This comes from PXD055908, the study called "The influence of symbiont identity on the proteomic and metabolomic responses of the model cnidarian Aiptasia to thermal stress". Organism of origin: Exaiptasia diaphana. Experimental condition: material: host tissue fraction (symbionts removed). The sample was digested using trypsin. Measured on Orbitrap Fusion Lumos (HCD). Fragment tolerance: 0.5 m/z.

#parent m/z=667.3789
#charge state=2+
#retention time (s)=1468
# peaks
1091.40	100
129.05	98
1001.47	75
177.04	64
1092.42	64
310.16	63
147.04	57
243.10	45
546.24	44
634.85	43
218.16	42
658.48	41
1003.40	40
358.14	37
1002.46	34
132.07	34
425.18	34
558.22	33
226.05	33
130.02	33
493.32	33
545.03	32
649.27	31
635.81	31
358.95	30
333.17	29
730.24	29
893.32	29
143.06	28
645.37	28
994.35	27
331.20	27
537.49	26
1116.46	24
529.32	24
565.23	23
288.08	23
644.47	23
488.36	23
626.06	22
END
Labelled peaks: 147.04 -> y1 +K | 218.16 -> y2 +A | 331.20 -> y3 +I | 529.32 -> y5 +VV | 644.47 -> y6 +D | 1001.47 -> y9 +DNK | 565.23 -> y10++ +K | 333.17 -> b2 +(+57.02)-FK | 1003.40 -> b8 | 1116.46 -> b9 +I | 129.05 -> y1-H2O | 177.04 -> a1 | 658.48 -> precursor-H2O++ | 1002.46 -> y9 M+1
Putative peptide: (+57.02)-FKDNKDVVIAK
Match confidence: leaning
Lower-ranked matches: -